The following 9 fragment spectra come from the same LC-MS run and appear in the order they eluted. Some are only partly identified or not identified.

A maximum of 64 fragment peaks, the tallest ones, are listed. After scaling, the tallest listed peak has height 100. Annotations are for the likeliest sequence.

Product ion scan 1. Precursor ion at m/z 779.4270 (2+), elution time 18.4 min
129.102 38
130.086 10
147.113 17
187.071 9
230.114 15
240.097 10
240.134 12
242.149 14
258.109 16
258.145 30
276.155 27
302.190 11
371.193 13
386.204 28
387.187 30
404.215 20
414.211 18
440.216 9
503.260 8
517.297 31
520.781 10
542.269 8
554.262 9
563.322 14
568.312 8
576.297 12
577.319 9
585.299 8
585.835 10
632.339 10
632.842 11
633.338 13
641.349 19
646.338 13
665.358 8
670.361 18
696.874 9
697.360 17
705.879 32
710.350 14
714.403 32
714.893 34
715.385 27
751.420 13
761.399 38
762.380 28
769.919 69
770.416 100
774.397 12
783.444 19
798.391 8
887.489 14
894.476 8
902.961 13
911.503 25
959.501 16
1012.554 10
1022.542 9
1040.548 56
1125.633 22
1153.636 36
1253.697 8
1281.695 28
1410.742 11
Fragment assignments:
129.102: y1-H2O
130.086: y1-NH3
147.113: y1
187.071: b2
230.114: a3
240.097: b3-H2O
242.149: int(LQ)
258.109: b3
258.145: y2-H2O
276.155: y2
371.193: int(LQE)
386.204: y3-H2O
387.187: y3-NH3
404.215: y3
414.211: b4
517.297: y4
520.781: b9 2+
542.269: b5
563.322: y9-H2O 2+
568.312: b10-H2O 2+
577.319: b10 2+
632.339: b11-H2O 2+
632.842: b11-NH3 2+
633.338: b11-NH3 2+ 13C
641.349: b11 2+
646.338: y5
670.361: b6
696.874: b12-H2O 2+
697.360: b12-NH3 2+
705.879: b12 2+
714.403: y12 2+
769.919: prec-H2O 2+
770.416: prec-NH3 2+
774.397: y6
783.444: b7
887.489: y7
894.476: b8-NH3
911.503: b8
1012.554: a9
1022.542: b9-H2O
1040.548: b9
1125.633: y9-H2O
1153.636: b10
1253.697: a11
1281.695: b11
1410.742: b12
Putative peptide: EGARQKLQELQEK selected as M+1
Certainty: 0.99
Monoisotopic mass: 1555.8318 Da
Explained intensity: 78%
Bonds covered: 12 of 12
Source protein: Apolipoprotein A-I (APOA1, A0A452S0P0)
Protein positions: 151-163

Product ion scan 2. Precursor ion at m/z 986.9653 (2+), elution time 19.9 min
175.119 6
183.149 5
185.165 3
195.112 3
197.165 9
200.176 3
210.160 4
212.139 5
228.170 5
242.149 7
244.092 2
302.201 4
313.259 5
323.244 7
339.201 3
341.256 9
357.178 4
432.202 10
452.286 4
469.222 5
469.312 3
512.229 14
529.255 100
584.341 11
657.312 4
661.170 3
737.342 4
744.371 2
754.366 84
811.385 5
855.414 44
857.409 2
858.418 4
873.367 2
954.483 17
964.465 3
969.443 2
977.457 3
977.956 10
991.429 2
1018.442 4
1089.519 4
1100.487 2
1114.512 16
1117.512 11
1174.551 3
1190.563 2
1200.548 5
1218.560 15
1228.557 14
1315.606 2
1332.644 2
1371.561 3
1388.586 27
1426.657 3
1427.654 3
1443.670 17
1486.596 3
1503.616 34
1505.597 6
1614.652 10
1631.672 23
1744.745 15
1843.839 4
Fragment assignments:
175.119: y1
195.112: int(PP)
200.176: a2
210.160: b2-H2O
228.170: b2
242.149: int(IQ)
244.092: int(QD)
313.259: a3
323.244: b3-H2O
341.256: b3
357.178: int(IQD)
432.202: y3
452.286: b4-NH3
469.312: b4
512.229: y4-NH3
529.255: y4
584.341: b5
657.312: y5
737.342: y6-NH3
744.371: b6
754.366: y6
855.414: y7
858.418: b7
954.483: y8
977.457: prec-H2O 2+
977.956: prec-NH3 2+
1018.442: b8
1089.519: a9
1100.487: b9-NH3
1114.512: y9
1117.512: b9
1190.563: a10
1200.548: b10-H2O
1218.560: b10
1228.557: y10
1315.606: b11
1371.561: y11-NH3
1388.586: y11
1426.657: b12-NH3
1427.654: b12-NH3 13C
1443.670: b12
1486.596: y12-NH3
1503.616: y12
1614.652: y13-NH3
1631.672: y13
1744.745: y14
1843.839: y15
Putative peptide: KVIQDC(cam)NC(cam)VTPQPPC(cam)R selected as M+1
Certainty: 0.99
Monoisotopic mass: 1970.9125 Da
Explained intensity: 90%
Bonds covered: 14 of 15

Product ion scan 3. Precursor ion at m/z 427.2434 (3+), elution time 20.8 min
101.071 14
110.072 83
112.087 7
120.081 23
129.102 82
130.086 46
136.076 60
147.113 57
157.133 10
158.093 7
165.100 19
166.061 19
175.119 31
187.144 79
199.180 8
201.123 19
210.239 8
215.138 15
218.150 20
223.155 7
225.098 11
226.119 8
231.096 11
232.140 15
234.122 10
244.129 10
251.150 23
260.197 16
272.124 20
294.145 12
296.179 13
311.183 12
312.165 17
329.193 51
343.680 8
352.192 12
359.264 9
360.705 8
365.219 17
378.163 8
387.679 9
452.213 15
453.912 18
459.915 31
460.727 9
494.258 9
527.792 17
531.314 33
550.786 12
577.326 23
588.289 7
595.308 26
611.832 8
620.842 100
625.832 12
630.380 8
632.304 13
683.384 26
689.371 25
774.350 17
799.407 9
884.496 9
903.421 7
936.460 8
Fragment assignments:
129.102: y1-H2O
130.086: y1-NH3
136.076: Imm-Y
147.113: y1
226.119: b2-H2O
244.129: b2
260.197: y2
272.124: int(VGD)
359.264: y3
452.213: b8-NH3 2+
460.727: b8 2+
531.314: y5
630.380: y6
632.304: b5-NH3
903.421: b8-NH3
Putative peptide: KDKYNVGDVLK selected as M+1
Certainty: 0.90
Monoisotopic mass: 1277.6980 Da
Explained intensity: 29%
Bonds covered: 6 of 10

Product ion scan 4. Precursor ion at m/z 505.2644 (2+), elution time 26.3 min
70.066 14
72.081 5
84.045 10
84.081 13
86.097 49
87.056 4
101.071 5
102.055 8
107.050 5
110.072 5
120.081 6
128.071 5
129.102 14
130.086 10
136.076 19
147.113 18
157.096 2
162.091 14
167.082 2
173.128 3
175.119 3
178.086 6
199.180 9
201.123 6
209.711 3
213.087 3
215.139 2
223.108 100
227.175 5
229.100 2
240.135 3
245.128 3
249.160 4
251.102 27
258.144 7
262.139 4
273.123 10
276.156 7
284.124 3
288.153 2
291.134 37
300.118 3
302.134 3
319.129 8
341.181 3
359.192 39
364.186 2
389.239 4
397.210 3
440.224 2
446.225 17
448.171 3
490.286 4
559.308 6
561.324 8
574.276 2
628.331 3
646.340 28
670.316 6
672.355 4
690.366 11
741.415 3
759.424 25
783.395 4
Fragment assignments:
70.066: Imm-P
84.081: Imm-K-NH3
86.097: Imm-L/I
129.102: y1-H2O
130.086: y1-NH3
136.076: Imm-Y
147.113: y1
173.128: int(LS-CO)
201.123: int(LS)
213.087: int(PD)
223.108: a2
251.102: b2
262.139: y2
288.153: int(SLS)
300.118: int(SPD)
341.181: y3-H2O
359.192: y3
364.186: b3
446.225: y4
559.308: y5
628.331: y6-H2O
646.340: y6
741.415: y7-H2O
759.424: y7
Putative peptide: SYLSLSPDK
Certainty: 0.99
Monoisotopic mass: 1008.5128 Da
Explained intensity: 64%
Bonds covered: 7 of 8

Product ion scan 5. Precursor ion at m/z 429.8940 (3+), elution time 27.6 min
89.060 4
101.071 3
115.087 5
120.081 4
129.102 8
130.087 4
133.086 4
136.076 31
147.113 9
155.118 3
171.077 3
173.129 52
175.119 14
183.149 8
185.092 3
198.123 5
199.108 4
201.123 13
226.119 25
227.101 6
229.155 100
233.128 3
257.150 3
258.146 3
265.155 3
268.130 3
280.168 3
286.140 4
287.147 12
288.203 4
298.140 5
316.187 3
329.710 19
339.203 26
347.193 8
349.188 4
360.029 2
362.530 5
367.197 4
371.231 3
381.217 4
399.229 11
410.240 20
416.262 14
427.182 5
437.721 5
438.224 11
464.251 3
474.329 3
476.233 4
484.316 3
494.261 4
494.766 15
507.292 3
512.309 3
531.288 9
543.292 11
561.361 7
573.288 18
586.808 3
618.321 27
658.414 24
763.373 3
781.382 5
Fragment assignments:
101.071: Imm-Q
136.076: Imm-Y
175.119: y1
198.123: a2
226.119: b2
288.203: y2
339.203: b3
410.240: b4
416.262: y3
507.292: b5
531.288: y4
586.808: y10-H2O 2+
618.321: y5
763.373: y6-H2O
781.382: y6
Putative peptide: (+26)-AQLAPYSDQLR
Certainty: 0.90
Monoisotopic mass: 1286.6619 Da
Explained intensity: 30%
Bonds covered: 9 of 10
Source protein: Apolipoprotein A-I (APOA1, A0A452S0P0)
Protein positions: 184-194

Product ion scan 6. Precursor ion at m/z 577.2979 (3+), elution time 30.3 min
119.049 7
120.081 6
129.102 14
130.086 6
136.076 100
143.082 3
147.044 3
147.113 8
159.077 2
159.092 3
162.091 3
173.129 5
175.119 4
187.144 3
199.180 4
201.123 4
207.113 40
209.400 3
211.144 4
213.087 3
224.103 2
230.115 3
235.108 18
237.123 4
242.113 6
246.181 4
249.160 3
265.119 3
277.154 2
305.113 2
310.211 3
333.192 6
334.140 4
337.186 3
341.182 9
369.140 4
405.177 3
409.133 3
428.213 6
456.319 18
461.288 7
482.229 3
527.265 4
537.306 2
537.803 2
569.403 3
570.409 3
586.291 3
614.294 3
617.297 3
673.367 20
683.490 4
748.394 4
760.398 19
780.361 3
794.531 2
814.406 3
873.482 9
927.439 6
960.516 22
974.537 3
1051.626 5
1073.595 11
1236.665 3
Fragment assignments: nothing assigned
Putative peptide: unassigned

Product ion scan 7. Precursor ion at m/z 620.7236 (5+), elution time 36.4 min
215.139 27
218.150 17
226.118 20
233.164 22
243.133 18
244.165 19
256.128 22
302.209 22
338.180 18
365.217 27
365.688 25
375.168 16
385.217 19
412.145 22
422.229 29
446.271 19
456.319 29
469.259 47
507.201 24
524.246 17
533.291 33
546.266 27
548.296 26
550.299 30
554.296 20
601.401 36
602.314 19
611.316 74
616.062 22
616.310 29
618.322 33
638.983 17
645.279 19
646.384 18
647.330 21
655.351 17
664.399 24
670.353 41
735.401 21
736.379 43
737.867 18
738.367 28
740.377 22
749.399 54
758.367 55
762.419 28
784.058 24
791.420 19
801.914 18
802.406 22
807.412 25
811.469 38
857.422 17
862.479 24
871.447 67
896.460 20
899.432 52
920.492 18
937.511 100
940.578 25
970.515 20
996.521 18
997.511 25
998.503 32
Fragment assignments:
233.164: a2
243.133: b4 2+
338.180: int(LSH)
385.217: y7 2+
469.259: y9 2+
533.291: y5
638.983: y18 3+
645.279: b5
670.353: y6
758.367: b6
801.914: y15-NH3 2+
871.447: b7
920.492: y9-NH3
937.511: y9
970.515: b8
Putative peptide: FLSHC(cam)LLVTLASHHPAEFTPAVHASLDK selected as M+1
Certainty: 0.90
Monoisotopic mass: 3097.5808 Da
Explained intensity: 28%
Bonds covered: 10 of 27

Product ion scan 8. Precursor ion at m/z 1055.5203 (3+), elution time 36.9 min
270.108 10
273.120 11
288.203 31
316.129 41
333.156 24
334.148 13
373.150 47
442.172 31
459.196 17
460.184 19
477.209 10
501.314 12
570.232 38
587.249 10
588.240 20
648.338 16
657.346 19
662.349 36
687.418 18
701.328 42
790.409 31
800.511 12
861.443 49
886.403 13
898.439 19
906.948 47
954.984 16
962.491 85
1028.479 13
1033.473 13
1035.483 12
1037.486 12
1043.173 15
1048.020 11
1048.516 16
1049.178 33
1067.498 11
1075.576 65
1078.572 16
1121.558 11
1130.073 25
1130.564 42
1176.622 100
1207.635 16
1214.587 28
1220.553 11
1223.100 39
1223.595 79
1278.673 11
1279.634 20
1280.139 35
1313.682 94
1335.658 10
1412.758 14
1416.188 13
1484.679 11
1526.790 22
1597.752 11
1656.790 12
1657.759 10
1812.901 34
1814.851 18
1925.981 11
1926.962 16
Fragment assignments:
273.120: int(GSQ)
288.203: y2
316.129: b3-NH3
333.156: b3
373.150: b4-NH3
459.196: b5-H2O
460.184: b5-NH3
477.209: b5
588.240: b6-NH3
648.338: y12-H2O 2+
657.346: y12 2+
662.349: y6
701.328: b7-NH3
790.409: y7
861.443: y8
886.403: b9-H2O
898.439: y17-NH3 2+
906.948: y17 2+
954.984: y18-NH3 2+
962.491: y9
1033.473: b10-H2O
1035.483: b19-H2O 2+
1048.020: y19-NH3 2+
1048.516: y19-NH3 2+ 13C
1049.178: prec-NH3 3+
1075.576: y10
1121.558: y20-NH3 2+
1130.073: y20 2+
1176.622: y11
1214.587: y22-NH3 2+
1223.100: y22 2+
1223.595: y22 2+ 13C
1279.634: y23 2+
1280.139: y23 2+ 13C
1313.682: y12
1412.758: y13
1526.790: y14
1812.901: y17
1925.981: y18
Putative peptide: QGFGSQLGEFWLGNDNVHTLTAQGTSELR selected as M+2
Certainty: 0.90
Monoisotopic mass: 3161.5166 Da
Explained intensity: 76%
Bonds covered: 17 of 28

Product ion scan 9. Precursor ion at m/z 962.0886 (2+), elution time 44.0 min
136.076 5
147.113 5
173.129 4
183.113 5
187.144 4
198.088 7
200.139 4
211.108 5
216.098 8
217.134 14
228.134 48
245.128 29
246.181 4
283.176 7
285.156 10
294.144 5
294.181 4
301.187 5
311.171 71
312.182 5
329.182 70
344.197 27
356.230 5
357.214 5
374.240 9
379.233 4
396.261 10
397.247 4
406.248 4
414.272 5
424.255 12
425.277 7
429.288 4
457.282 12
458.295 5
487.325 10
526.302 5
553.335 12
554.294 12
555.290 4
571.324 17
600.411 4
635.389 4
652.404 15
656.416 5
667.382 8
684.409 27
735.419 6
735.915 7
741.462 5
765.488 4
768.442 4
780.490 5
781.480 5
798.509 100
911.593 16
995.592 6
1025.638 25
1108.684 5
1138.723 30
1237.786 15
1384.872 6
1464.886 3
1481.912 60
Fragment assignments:
147.113: y1
198.088: int(NT-H2O)
200.139: a2
211.108: b2-NH3
216.098: int(NT)
217.134: int(PF-CO)
228.134: b2
245.128: int(PF)
246.181: y2
301.187: a3
311.171: b3-H2O
329.182: b3
344.197: int(PFV)
356.230: y3-H2O
357.214: y3-NH3
374.240: y3
424.255: b4-H2O
425.277: int(IPTL)
457.282: int(LPFV)
487.325: y4
553.335: int(PTLLQ)
571.324: int(PFVLN)
600.411: y5
652.404: int(PTLLQV)
684.409: int(PFVLNI)
741.462: y13 2+
781.480: y7-NH3
798.509: y7
911.593: y8
1025.638: y9
1138.723: y10
1237.786: y11
1384.872: y12
1464.886: y13-NH3
1481.912: y13
Putative peptide: LNTLPFVLNIPTLLQVK
Certainty: 0.75
Also possible: none of these (0.25)

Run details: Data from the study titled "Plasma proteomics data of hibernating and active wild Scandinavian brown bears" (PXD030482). Sample from Ursus arctos arctos. Plasma proteomics of wild subadult Scandinavian brown bears sampled during hibernation (winter) and in the active state (summer). Paired winter and summer samples from the same bears allow identification of proteins linked to hibernation physiology. EDTA plasma denatured with deoxycholate, reduced, alkylated, 50K MWCO filtration, permeate trypsin digested, StageTip desalted; nanoLC (C18, 60 min gradient) Q Exactive HF, data-dependent top-20 HCD, positive mode. Digest: trypsin. MS instrument: Q Exactive HF | fragmentation: HCD.